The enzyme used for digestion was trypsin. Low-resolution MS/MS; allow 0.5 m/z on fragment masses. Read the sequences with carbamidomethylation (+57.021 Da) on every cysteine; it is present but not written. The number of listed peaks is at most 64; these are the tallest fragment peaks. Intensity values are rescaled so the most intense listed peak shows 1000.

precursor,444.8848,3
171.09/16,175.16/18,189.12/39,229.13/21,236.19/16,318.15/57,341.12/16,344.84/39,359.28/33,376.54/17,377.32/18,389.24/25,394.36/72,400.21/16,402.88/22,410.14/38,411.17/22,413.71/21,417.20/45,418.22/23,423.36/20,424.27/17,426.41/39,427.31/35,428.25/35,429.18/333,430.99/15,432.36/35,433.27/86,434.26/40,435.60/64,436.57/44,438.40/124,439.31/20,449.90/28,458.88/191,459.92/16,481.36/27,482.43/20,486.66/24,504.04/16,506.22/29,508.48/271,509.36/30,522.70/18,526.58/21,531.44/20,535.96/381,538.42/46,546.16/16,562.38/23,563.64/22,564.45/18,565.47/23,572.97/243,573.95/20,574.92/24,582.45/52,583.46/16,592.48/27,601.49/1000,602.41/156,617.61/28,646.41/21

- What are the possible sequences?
  MGEVEVACGKPR
Conf.: 99%
Alternatives: none found

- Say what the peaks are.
  b2 189.12, b3 318.15, b4 417.20, y8++ 458.88, y9++ 508.48, y10++ 572.97, y11++ 601.49

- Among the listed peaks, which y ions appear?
  y8, y9, y10 and y11.

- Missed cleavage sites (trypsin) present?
  It has none.

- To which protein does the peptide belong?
  Glucose-6-phosphate 1-dehydrogenase (CHLRE_08g378150v5, A0A2K3DHV5), residues 201 to 212.

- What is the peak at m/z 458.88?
  The peak at m/z 458.88 is y8++: the last 8 residues (EVACGKPR), charge 2+.